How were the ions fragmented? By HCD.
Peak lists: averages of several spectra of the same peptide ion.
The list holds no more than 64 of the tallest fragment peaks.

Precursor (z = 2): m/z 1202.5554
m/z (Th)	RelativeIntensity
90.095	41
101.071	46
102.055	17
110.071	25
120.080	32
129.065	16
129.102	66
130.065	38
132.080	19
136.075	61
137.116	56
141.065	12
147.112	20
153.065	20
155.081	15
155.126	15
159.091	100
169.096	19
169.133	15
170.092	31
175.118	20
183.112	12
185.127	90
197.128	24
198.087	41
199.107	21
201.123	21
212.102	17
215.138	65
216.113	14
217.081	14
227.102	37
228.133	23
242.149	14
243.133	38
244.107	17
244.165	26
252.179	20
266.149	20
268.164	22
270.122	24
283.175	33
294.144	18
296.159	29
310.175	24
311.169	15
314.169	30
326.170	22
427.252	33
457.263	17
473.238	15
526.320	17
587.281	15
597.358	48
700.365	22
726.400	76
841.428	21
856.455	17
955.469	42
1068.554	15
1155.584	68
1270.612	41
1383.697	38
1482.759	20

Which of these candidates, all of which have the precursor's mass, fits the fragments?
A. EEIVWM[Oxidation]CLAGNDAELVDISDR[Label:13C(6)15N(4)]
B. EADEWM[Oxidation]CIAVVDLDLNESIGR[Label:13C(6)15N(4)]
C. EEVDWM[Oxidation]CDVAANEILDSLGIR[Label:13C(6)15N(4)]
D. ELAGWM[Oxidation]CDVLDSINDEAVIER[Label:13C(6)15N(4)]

Option: D; peptide: ELAGWM[Oxidation]CDVLDSINDEAVIER[Label:13C(6)15N(4)]. b and y ions matched: 1 for A, 2 for B, 1 for C and 14 for D.

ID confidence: fairly high
Peak annotations: 101.071 [int(AG-CO)]; 102.055 [a1+]; 129.065 [int(AG)]; 159.091 [immonium W]; 183.112 [int(SI-H2O)]; 185.127 [y1+]; 201.123 [int(SI)]; 215.138 [a2+]; 216.113 [int(GW-CO)]; 228.133 [int(IN)]; 242.149 [int(LAG)]; 243.133 [b2+]; 244.107 [int(GW)]; 296.159 [b3-H2O+]; 314.169 [b3+]; 427.252 [y3+]; 526.320 [y4+]; 597.358 [y5+]; 726.400 [y6+]; 841.428 [y7+]; 955.469 [y8+]; 1068.554 [y9+]; 1155.584 [y10+]; 1270.612 [y11+]; 1383.697 [y12+]; 1482.759 [y13+]